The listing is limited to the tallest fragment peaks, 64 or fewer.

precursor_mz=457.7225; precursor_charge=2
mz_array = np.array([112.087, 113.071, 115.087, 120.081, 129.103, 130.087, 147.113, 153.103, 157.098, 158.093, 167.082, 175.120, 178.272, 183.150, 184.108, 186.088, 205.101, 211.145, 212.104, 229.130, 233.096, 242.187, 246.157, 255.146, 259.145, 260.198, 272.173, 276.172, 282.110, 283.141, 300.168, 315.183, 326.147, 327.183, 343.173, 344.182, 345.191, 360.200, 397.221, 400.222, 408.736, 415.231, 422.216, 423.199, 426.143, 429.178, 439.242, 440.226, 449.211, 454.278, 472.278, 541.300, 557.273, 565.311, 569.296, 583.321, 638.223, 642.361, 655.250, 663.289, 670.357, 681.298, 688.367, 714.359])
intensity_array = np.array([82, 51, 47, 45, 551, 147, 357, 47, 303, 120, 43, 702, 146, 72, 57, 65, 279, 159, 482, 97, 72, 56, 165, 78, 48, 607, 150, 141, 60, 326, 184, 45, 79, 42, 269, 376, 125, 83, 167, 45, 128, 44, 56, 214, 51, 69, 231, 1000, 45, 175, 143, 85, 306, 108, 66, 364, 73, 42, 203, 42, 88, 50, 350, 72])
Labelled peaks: 147.113 = y1 +K, 260.198 = y2 +L, 472.278 = y4 +PD, 276.172 = b2 +KF, 655.250 = b5 +S[+79.9663]PD, 129.103 = y1-H2O, 130.087 = y1-NH3, 242.187 = y2-H2O, 541.300 = y5-H3PO4, 688.367 = y6-H3PO4, 259.145 = b2-NH3, 345.191 = b3-H3PO4, 426.143 = b3-NH3, 557.273 = b5-H3PO4, 638.223 = b5-NH3, 670.357 = b6-H3PO4, 408.736 = prec-H3PO4 2+, 449.211 = prec-NH3 2+, 120.081 = imm(F)
First choice: KFS[+79.9663]PDLK
Probability correct: 0.99
Other candidates: -
PTMs: phosphorylation on S3 | Molecular formula: C39H64N9O14P | Calculated mass: 913.4310 Da | Mass error: -0.6 ppm | Backbone bonds with an ion: 4 of 6 | Neutral mass: 913.430 Da | Order not fixed by the main ion series: K1-F2, P4-D5

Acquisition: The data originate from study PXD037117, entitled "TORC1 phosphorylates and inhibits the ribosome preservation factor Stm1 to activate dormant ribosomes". Species in the dataset: Saccharomyces cerevisiae and Homo sapiens. Conditions of this sample: extract: phosphopeptides (Fe(III)-IMAC enrichment). What were the spectra measured on? Orbitrap Fusion Lumos.